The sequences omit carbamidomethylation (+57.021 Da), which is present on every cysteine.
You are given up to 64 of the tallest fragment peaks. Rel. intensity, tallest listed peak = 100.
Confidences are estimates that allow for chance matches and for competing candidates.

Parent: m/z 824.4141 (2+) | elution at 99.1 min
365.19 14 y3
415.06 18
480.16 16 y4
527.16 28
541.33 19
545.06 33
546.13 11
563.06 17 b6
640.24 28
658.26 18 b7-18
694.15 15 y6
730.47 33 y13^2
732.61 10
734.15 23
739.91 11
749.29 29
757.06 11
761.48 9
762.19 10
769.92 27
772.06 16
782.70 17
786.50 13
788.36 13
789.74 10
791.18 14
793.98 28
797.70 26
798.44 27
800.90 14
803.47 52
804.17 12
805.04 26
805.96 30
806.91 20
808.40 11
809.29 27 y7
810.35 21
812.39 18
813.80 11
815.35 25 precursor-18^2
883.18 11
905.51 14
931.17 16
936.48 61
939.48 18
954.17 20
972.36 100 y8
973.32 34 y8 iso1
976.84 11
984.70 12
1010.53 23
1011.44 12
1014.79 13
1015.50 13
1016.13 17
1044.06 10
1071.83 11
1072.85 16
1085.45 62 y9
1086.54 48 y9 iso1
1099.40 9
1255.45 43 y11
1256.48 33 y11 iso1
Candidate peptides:
1. STGFGLIYDTLDFAK (99%)
Calculated mass: 1646.8192 Da | Precursor error: -3.4 ppm | Bonds covered: 8 of 14 | Protein match: 40S ribosomal protein S24 (PIBRA_LOCUS849, A0A9P0SNM3) | Precursor neutral mass: 1646.814 Da

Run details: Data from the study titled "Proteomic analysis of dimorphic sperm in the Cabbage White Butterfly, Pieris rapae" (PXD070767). Sample: Pieris rapae rapae. Sample conditions: health: wild-caught adult male. Proteins were digested with trypsin. Instrument: Orbitrap Fusion Lumos; fragmentation: CID. Low-resolution MS/MS; allow 0.5 m/z on fragment masses.